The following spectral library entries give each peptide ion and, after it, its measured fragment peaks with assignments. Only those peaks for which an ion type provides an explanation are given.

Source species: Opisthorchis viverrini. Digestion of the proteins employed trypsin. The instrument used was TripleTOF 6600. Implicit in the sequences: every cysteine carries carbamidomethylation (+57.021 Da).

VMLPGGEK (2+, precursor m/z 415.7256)
203.124	72	a2
231.119	84	b2
341.146	5	internal-PGGE
390.196	6	y4
469.246	4	y5-18
487.251	100	y5
582.334	11	y6-18
600.334	80	y6
731.373	54	y7
830.440	31	prec
Certainty: high, 98%

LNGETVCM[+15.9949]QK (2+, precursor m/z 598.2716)
228.132	30	b2
285.152	16	b3
541.728	29	y9^2
582.232	57	y4
589.263	32	prec-18^2
757.303	14	b7-17
782.348	100	y6
904.407	38	y8-64
911.388	21	y7
1065.430	13	y9-17
1082.446	23	y9
Certainty: high, 99%

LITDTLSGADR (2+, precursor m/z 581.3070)
199.183	51	a2
227.172	58	b2
328.219	10	b3
418.210	19	y4
459.224	8	y9-18^2
468.221	11	y9^2
505.224	38	y5
618.318	24	y6
719.372	30	y7
834.394	24	y8
917.420	14	y9-18
935.435	100	y9
Certainty: high, 99%

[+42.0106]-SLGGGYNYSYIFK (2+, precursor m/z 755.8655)
120.083	12	imm F
215.140	12	a2
243.133	19	b2
294.179	31	y2
300.158	25	b3
414.195	36	b5
746.850	13	prec-18^2
820.419	31	y6
934.467	100	y7
1097.540	12	y8
1211.588	25	y10
1268.614	38	y11
Certainty: high, 99%

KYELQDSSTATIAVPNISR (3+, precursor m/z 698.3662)
215.139	6	internal-TI
534.285	10	b4
569.314	6	y5-17
586.333	100	y5
662.345	6	b5
669.342	7	b12^2
685.395	21	y6
692.361	6	prec-18^3
692.705	8	prec-17^3
756.430	64	y7
777.387	7	b6
869.528	18	y8
970.554	16	y9
1034.464	6	b9-18
1041.622	6	y10
1123.513	15	b10
1206.559	50	b11-18
1224.553	26	b11
1319.641	19	b12-18
1390.682	10	b13-18
1408.691	15	b13
Certainty: high, 99%

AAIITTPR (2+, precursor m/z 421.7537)
143.079	23	b2
228.169	8	a3
256.160	30	b3
272.176	13	y2
341.720	7	y6-18^2
369.246	12	b4
373.216	17	y3
474.266	100	y4
587.344	78	y5
700.438	27	y6
Certainty: fairly high, 90%